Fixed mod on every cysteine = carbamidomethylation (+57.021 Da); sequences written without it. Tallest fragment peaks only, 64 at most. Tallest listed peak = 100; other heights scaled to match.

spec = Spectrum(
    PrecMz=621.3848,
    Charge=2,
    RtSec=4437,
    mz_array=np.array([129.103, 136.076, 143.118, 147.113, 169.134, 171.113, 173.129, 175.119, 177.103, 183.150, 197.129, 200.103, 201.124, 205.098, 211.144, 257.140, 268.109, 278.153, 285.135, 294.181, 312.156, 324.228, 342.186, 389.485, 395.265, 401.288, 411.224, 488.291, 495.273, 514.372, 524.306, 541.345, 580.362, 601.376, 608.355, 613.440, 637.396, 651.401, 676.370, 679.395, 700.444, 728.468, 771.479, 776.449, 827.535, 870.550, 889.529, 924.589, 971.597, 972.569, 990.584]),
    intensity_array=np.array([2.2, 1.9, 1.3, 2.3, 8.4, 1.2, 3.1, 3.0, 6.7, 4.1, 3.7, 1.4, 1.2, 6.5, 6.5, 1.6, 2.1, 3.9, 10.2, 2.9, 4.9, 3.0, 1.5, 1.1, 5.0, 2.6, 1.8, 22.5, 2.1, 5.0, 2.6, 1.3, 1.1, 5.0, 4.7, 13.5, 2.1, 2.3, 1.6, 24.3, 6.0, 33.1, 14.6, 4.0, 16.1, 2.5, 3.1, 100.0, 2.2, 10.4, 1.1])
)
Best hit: GFIPVDVLIIR, 0.99
Modified residues: none
Chemical formula: C60H100N14O14
Calculated mass: 1240.7543 Da
Share of listed intensity explained: 59%
Cleavages seen: 8 of 10
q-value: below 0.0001
Residues whose order the peaks leave open: G1-F2
Assignments: 169.13 (int(PV-CO)), 175.12 (y1), 177.10 (a2), 183.15 (int(IP-CO)), 197.13 (int(PV)), 205.10 (b2), 211.14 (int(IP)), 312.16 (int(PVD)), 401.29 (y3), 411.22 (int(PVDV)), 514.37 (y4), 524.31 (int(PVDVL)), 613.44 (y5), 637.40 (int(PVDVLI)), 728.47 (y6), 827.54 (y7), 924.59 (y8)

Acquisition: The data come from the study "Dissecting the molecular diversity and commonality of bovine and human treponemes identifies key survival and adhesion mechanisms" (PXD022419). Sample conditions: organism: Treponema phagedenis; material: cell pellet. enzyme=trypsin. For these measurements the instrument was Q Exactive.